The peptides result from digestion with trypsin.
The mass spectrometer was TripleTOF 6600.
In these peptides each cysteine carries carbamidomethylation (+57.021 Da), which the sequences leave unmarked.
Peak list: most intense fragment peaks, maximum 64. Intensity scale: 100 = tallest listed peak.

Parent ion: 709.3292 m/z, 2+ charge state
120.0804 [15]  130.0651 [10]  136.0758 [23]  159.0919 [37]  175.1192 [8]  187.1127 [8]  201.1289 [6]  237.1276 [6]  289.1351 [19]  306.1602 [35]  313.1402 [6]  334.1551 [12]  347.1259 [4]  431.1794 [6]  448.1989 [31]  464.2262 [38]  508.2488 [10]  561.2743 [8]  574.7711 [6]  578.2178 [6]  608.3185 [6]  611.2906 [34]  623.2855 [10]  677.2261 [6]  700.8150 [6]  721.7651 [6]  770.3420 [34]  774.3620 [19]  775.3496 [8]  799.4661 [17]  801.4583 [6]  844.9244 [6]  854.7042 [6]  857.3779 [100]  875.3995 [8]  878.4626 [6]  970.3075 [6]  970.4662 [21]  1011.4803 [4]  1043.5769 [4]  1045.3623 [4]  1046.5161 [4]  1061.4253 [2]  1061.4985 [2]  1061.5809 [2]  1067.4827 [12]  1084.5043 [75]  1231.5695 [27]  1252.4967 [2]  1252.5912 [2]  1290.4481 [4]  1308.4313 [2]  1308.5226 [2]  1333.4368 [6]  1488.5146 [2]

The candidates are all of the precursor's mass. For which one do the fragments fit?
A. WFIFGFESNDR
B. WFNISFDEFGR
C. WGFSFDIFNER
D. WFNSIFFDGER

B

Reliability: 0.99
Ion assignments: y1+ 175.1192; y4+ 508.2488; y5+ 623.2855; y6+ 770.3420; y7+ 857.3779; y8+ 970.4662; y9+ 1084.5043; y10+ 1231.5695; b2+ 334.1551; b3+ 448.1989; b4+ 561.2743; y9-NH3+ 1067.4827; b3-NH3+ 431.1794; a2+ 306.1602; precursor-NH3++ 700.8150; imm(F) 120.0804; imm(W) 159.0919